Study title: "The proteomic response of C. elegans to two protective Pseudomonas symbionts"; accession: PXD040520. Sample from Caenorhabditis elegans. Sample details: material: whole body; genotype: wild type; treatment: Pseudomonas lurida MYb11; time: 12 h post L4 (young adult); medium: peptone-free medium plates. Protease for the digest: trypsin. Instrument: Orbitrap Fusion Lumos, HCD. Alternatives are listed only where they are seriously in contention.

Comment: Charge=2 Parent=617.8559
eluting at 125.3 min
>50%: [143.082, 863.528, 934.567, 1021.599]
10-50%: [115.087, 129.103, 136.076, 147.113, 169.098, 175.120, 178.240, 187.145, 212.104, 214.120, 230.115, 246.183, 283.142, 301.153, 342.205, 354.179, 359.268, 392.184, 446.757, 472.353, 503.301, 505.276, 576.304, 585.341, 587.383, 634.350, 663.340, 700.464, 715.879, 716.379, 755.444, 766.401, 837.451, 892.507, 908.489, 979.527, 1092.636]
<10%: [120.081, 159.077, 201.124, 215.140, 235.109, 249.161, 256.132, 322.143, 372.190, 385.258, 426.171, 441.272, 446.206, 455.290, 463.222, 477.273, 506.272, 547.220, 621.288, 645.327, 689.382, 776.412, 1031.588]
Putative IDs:
1) AAASAYIDLIVK | secure
Mods: none
Calculated monoisotopic mass: 1233.6969 Da
Intensity explained: 63%
Backbone bonds with an ion: 10 of 11
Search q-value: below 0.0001
Protein's organism: Caenorhabditis elegans
Annotated peaks: 115.087 [a(2)], 129.103 [y(1)-H2O], 136.076 [imm. Y], 143.082 [b(2)], 147.113 [y(1)], 159.077 [internal AS], 212.104 [internal AAS-H2O], 214.120 [b(3)], 230.115 [internal AAS], 235.109 [internal AY], 246.183 [y(2)], 283.142 [b(4)-H2O], 301.153 [b(4)], 322.143 [internal SAY], 342.205 [internal IDL], 354.179 [b(5)-H2O], 359.268 [y(3)], 372.190 [b(5)], 392.184 [internal YID], 441.272 [internal DLIV], 455.290 [internal IDLI], 463.222 [internal AYID], 472.353 [y(4)], 587.383 [y(5)], 700.464 [y(6)], 863.528 [y(7)], 934.567 [y(8)], 1021.599 [y(9)], 1092.636 [y(10)]